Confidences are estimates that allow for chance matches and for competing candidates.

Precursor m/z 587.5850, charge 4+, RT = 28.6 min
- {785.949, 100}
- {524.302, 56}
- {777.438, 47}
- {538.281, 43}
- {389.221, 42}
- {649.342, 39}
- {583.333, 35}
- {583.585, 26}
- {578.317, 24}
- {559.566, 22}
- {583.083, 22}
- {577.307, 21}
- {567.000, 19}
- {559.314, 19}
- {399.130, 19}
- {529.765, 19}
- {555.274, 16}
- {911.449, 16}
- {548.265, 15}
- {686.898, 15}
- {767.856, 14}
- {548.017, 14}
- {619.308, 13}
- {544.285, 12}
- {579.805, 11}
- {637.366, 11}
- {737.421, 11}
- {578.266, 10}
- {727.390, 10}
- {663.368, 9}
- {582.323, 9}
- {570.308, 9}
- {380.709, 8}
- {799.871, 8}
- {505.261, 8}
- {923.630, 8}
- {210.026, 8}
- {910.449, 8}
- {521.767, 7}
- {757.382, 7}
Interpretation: SRYNKKPTVTSREIQTAVRL
Confidence in the match: 90%
Modifications: none
Theoretical neutral mass: 2346.3132 Da
Precursor error: -1.0 ppm
Bonds covered: 5 of 19
Residues whose order the peaks leave open: S1-K5, T10-L20
Assignments:
- {785.949, 100} [y14(2+)]
- {524.302, 56} [y14(3+)]
- {777.438, 47} [b6]
- {538.281, 43} [unassigned]
- {389.221, 42} [b6(2+)]
- {649.342, 39} [b5]
- {583.333, 35} [precursor-NH3(4+)]
- {583.585, 26} [precursor-NH3(4+) 13C]
- {578.317, 24} [unassigned]
- {559.566, 22} [unassigned]
- {583.083, 22} [precursor-H2O(4+)]
- {577.307, 21} [unassigned]
- {567.000, 19} [y15(3+)]
- {559.314, 19} [unassigned]
- {399.130, 19} [unassigned]
- {529.765, 19} [unassigned]
- {555.274, 16} [unassigned]
- {911.449, 16} [unassigned]
- {548.265, 15} [unassigned]
- {686.898, 15} [y12(2+)]
- {767.856, 14} [unassigned]
- {548.017, 14} [unassigned]
- {619.308, 13} [unassigned]
- {544.285, 12} [unassigned]
- {579.805, 11} [unassigned]
- {637.366, 11} [y11(2+)]
- {737.421, 11} [y13(2+)]
- {578.266, 10} [unassigned]
- {727.390, 10} [unassigned]
- {663.368, 9} [unassigned]
- {582.323, 9} [unassigned]
- {570.308, 9} [unassigned]
- {380.709, 8} [b6-NH3(2+)]
- {799.871, 8} [unassigned]
- {505.261, 8} [unassigned]
- {923.630, 8} [unassigned]
- {210.026, 8} [unassigned]
- {910.449, 8} [unassigned]
- {521.767, 7} [unassigned]
- {757.382, 7} [unassigned]

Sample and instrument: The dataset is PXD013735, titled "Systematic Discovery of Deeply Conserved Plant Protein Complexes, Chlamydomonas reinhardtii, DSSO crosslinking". The sample was prepared from Chlamydomonas reinhardtii. Native lysate fractionated on BioSep SEC-s-4000; fractions crosslinked with 0.5 mM DSSO for 1 h, ultrafiltered, reduced/alkylated, digested with trypsin or chymotrypsin, C18 desalted; Orbitrap Fusion Lumos, 135 min data-dependent MS2 (CID) and MS3 (HCD) crosslink method. Sample details: run type: fraction series; strain: UTEX 90; material: whole-cell native extract; treatment: DSSO crosslinking (0.5 mM, 1 hour); extract: size exclusion chromatography fraction of native extract; fraction: SEC fraction 16. Protein digestion was performed with chymotrypsin. Instrument: Orbitrap Fusion Lumos (fragmentation by CID).